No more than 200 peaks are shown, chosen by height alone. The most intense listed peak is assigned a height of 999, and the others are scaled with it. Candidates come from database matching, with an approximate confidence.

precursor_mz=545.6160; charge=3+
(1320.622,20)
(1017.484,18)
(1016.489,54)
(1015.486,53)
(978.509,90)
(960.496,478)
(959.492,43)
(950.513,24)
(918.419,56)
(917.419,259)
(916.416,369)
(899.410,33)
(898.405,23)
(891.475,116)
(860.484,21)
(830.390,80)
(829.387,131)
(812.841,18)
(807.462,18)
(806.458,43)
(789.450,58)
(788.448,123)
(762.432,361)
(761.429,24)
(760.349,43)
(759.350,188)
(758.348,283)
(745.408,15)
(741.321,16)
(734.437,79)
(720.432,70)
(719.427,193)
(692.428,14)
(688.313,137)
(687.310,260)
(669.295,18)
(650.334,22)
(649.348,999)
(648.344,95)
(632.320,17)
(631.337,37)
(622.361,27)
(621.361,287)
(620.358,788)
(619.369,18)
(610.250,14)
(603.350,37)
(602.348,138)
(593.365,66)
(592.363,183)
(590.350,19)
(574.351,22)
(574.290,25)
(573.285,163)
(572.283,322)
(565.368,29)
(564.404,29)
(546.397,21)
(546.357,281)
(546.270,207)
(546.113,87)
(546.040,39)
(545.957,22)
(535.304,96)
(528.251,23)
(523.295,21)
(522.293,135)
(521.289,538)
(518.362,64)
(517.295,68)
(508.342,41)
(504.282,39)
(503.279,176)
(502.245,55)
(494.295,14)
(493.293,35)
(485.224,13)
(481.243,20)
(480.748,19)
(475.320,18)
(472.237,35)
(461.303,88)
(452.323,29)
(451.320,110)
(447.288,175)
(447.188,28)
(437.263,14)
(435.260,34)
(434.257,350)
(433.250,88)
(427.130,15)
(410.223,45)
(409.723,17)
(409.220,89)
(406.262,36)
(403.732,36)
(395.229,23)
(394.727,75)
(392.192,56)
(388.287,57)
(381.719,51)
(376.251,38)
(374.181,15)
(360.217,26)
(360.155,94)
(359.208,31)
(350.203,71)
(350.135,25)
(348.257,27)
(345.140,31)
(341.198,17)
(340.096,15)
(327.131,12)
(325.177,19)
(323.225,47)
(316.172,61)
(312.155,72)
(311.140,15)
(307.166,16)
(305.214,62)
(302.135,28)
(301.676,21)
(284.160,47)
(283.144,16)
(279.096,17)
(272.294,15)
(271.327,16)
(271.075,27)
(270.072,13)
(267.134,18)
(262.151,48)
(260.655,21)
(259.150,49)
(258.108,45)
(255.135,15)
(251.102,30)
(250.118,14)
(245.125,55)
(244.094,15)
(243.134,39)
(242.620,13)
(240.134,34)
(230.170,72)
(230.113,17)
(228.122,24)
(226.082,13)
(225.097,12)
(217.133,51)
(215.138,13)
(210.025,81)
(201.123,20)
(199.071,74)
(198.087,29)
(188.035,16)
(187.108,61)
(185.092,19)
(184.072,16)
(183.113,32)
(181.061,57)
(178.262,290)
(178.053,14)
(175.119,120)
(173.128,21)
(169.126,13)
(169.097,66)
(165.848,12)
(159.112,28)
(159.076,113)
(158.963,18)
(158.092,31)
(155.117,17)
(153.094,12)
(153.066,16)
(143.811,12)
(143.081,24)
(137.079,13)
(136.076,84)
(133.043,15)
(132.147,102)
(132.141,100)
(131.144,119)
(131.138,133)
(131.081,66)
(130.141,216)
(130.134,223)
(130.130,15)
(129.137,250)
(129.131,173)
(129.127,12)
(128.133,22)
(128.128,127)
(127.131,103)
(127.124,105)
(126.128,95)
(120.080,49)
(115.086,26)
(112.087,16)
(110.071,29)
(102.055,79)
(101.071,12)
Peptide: (tmtpro)-ESVVSAADYFSR
Certainty: 99%
Elemental formula: C66[13C]7H112N16[15N]2O24
Theoretical neutral mass: 1633.8272 Da
Intensity explained: 58%
Backbone bonds with an ion: 11 of 11
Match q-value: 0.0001
Organism: Mus musculus
Precursor neutral mass: 1633.826 Da
Order not fixed by the main ion series: none
Assigned peaks: 175.119 (y1); 262.151 (y2); 409.220 (y3); 572.283 (y4); 687.310 (y5); 758.348 (y6); 829.387 (y7); 916.416 (y8); 1015.486 (y9); 434.257 (b1); 521.289 (b2); 620.358 (b3); 719.427 (b4); 806.458 (b5); 158.092 (y1-NH3); 245.125 (y2-NH3); 392.192 (y3-NH3); 669.295 (y5-H2O); 741.321 (y6-NH3); 898.405 (y8-H2O); 503.279 (b2-H2O); 602.348 (b3-H2O); 788.448 (b5-H2O); 406.262 (a1); 493.293 (a2); 592.363 (a3); 115.086 (internal AA-CO); 131.081 (internal SA-CO); 143.081 (internal AA); 159.076 (internal SA); 159.112 (internal SV-CO); 169.097 (internal SV-H2O); 187.108 (internal SV); 230.113 (internal SAA); 251.102 (internal DY-CO); 258.108 (internal AAD); 279.096 (internal DY); 283.144 (internal YF-CO); 311.140 (internal YF); 345.140 (internal SAAD); 350.135 (internal ADY); 102.055 (imm E); 112.087 (imm R-NH3); 120.080 (imm F); 136.076 (imm Y); 305.214 (cleaved tag); 126.128 (reporter); 127.124 (reporter); 127.131 (reporter); 128.128 (reporter); 128.133 (reporter); 129.127 (reporter); 129.131 (reporter); 129.137 (reporter); 130.130 (reporter); 130.134 (reporter); 130.141 (reporter); 131.138 (reporter); 131.144 (reporter); 132.141 (reporter); 132.147 (reporter); 137.079 (imm Y+i); 410.223 (y3+i); 435.260 (b1+i); 494.295 (a2+i); 504.282 (b2-H2O+i); 522.293 (b2+i); 523.295 (b2+2i); 573.285 (y4+i); 574.290 (y4+2i); 593.365 (a3+i); 603.350 (b3-H2O+i); 621.361 (b3+i); 622.361 (b3+2i); 688.313 (y5+i); 720.432 (b4+i); 759.350 (y6+i); 760.349 (y6+2i); 789.450 (b5-H2O+i); 807.462 (b5+i); 830.390 (y7+i); 917.419 (y8+i); 918.419 (y8+2i); 1016.489 (y9+i); 1017.484 (y9+2i)

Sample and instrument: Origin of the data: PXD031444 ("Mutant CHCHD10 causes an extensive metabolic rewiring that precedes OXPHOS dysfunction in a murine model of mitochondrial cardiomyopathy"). Source species: Mus musculus. Recorded for this sample: material: heart. Proteolysis was carried out with trypsin. Fragmentation: HCD; instrument: Orbitrap Fusion Lumos.